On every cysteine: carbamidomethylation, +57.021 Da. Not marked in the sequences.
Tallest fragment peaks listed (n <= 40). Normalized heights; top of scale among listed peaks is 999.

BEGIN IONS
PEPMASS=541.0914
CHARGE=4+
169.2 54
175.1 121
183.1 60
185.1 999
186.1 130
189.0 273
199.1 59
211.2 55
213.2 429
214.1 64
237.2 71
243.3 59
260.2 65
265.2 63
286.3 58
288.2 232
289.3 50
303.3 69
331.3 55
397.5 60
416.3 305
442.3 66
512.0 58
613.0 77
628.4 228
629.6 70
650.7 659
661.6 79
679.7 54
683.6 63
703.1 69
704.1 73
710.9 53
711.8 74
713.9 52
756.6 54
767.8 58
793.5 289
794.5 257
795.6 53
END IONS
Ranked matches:
1) IVIENKPKKELIQVLIQR (secure, 99%)
Mods: none | Intensity explained: 52% | Taxon: Gallus gallus | Observed mass: 2160.336 Da
Fragment ions:
175.1 → y1
185.1 → a2
213.2 → b2
265.2 → y4^2+
303.3 → y2
416.3 → y3
628.4 → y5
629.6 → y5 iso1
650.7 → y16^3+
756.6 → y6

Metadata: Species: Gallus gallus. Digest: trypsin. Mass spectrometer used: LTQ Orbitrap Velos. Fragment m/z values are accurate only to about 0.5.